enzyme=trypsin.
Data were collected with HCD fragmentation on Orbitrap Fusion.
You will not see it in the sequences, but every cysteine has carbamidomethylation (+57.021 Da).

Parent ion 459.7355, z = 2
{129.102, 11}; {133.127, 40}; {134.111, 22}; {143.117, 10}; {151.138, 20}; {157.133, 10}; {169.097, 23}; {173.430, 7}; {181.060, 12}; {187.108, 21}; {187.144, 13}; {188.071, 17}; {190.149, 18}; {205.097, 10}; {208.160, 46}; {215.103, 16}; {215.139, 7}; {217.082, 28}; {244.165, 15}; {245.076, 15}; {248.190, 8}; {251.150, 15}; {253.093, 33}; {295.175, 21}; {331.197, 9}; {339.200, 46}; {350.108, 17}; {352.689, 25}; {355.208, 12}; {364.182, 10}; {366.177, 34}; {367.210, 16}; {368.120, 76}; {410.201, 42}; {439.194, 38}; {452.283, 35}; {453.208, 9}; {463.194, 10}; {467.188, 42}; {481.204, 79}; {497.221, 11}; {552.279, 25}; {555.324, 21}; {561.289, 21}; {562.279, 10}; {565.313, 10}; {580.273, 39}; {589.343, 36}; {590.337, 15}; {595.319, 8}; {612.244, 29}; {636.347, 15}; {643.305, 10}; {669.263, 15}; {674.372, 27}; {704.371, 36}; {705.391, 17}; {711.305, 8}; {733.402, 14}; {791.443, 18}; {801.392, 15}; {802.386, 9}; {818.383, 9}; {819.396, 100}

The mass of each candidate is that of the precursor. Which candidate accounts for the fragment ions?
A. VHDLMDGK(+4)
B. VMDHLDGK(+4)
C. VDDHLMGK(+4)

C: VDDHLMGK(+4). Count of matched b and y ions: 5 for A, 5 for B and 13 for C.

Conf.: 0.99
Peak identities: 133.13 -> y1-H2O, 134.11 -> y1-NH3, 151.14 -> y1, 187.11 -> a2, 190.15 -> y2-H2O, 208.16 -> y2, 215.10 -> b2, 295.18 -> y5++, 339.20 -> y3, 352.69 -> y6++, 366.18 -> internal DHL, 368.12 -> internal DDH, 410.20 -> y7++, 439.19 -> a4, 452.28 -> y4, 467.19 -> b4, 481.20 -> internal DDHL, 497.22 -> internal DHLM, 552.28 -> a5, 580.27 -> b5, 589.34 -> y5, 704.37 -> y6, 801.39 -> y7-H2O, 819.40 -> y7